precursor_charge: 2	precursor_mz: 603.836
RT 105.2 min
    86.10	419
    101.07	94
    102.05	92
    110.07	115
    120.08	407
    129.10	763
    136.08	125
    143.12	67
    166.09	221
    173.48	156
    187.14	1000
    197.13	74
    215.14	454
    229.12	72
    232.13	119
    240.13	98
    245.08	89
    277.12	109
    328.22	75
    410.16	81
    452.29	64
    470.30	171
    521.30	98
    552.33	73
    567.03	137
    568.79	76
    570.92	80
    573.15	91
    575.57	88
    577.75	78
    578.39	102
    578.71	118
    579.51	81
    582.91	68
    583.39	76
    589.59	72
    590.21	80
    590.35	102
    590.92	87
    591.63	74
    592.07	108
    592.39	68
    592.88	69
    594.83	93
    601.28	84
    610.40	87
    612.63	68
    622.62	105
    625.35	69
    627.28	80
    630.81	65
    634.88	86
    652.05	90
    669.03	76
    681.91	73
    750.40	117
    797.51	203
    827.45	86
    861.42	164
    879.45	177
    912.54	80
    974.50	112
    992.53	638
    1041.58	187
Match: TLLEKVLDEF
Estimated confidence: 99%
Elemental formula: C56H91N11O18
Calculated monoisotopic mass: 1205.6544 Da
Explained intensity: 52%
Measured neutral mass: 1205.657 Da
Explained peaks: 86.10 = Imm-L/I | 102.05 = Imm-E | 120.08 = Imm-F | 166.09 = y1 | 187.14 = a2 | 197.13 = b2-H2O | 215.14 = b2 | 229.12 = int. LD | 245.08 = int. DE | 277.12 = y2-H2O | 328.22 = b3 | 410.16 = y3 | 470.30 = int. LEKV | 521.30 = b9 2+ | 594.83 = p-H2O 2+ | 750.40 = y6 | 797.51 = b7 | 879.45 = y7 | 912.54 = b8 | 992.53 = y8 | 1041.58 = b9

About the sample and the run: Derived from Homo sapiens. Sample conditions: run type: fraction series; strain: SK-N-MC expressing HLA-A*02:01; material: cells; health: Ewing sarcoma; treatment: interferon gamma; dose: 100 IU/mL; time: 24 h; extract: HLA class I peptides (bb7.2 immunoprecipitation); fraction: 3. The samples were not digested with a protease. Setup: Orbitrap Fusion, HCD.